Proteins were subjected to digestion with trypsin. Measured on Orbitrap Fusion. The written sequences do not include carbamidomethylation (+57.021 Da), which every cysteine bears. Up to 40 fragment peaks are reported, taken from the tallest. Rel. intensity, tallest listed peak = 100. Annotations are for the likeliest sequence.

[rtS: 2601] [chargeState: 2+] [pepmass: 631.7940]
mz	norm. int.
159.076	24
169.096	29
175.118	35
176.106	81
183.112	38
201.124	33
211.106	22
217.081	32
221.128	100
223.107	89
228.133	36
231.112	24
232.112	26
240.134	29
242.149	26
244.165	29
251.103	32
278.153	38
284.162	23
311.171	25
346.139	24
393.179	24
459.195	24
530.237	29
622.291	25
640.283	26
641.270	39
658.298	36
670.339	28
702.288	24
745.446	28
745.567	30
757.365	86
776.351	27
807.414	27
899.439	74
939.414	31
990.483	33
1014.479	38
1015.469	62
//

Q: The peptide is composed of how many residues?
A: 11 residues.

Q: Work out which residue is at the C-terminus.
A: K, that is, lysine.

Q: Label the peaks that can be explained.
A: y2+ +MK 278.153 | y3+ +D 393.179 | y4+ +H 530.237 | y5+ +Q 658.298 | y6+ +V 757.365 | y8+ +AA 899.439 | y5-H2O+ 640.283 | y5-NH3+ 641.270 | b2-H2O+ 231.112 | b3-H2O+ 346.139 | a2+ 221.128 | internal AAV 242.149

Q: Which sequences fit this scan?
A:
1. FTDAAVQHDMK (0.99)